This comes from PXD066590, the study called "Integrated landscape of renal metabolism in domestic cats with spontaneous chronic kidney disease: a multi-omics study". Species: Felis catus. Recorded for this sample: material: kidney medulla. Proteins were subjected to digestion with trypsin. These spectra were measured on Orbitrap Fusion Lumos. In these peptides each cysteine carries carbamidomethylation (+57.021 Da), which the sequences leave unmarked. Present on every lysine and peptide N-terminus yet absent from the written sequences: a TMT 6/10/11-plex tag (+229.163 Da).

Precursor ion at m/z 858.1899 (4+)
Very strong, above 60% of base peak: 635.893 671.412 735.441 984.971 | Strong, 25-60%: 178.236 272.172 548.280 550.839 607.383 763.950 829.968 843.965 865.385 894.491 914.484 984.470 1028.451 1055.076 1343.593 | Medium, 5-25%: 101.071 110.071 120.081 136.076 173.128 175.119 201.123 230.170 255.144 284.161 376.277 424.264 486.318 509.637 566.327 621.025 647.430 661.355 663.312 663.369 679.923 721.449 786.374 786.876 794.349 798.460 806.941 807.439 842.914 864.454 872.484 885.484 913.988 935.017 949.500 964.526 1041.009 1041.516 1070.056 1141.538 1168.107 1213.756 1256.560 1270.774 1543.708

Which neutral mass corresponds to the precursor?
From (m/z − 1.00728) × 4 we get 3428.730 Da.

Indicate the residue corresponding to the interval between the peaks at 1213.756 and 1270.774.
The peaks are 57.018 apart, matching glycine (G) with residue mass 57.021.

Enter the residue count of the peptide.
Number of residues: 27.

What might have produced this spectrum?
{"KVAVDELGAQGCTVTVSDLYAMDFEPR": 0.99}

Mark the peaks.
635.893 b8 2+ | 735.441 b10 2+ | 671.412 b9 2+ | 272.172 y2 | 763.950 b11 2+ | 550.839 b6 2+ | 1028.451 y8 | 1343.593 y11 | 607.383 b7 2+ | 548.280 y4 | 865.385 y7 | 894.491 b13 2+ | 843.965 b12 2+ | 230.170 whole tag | 885.484 b13-H2O 2+ | 486.318 b5 2+ | 1543.708 y13 | 794.349 y6 | 201.123 int TV | 1256.560 y10 | 173.128 int TV-CO | 120.081 F immonium | 935.017 b14-H2O 2+ | 136.076 Y immonium | 175.119 y1 | 1213.756 b7 | 255.144 y2-NH3 | 1141.538 y9 | 101.071 Q immonium | 663.312 y5 | 1270.774 b8

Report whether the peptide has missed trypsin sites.
Yes, 1; the enzyme did not cut after K1.

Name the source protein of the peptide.
N-ribosyldihydronicotinamide:quinone dehydrogenase 2 (NQO2, A0ABI7XSZ0), residues 24 to 50.

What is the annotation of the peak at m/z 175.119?
Assignment for m/z 175.119: y1, i.e. the last residue (R), charge 1+.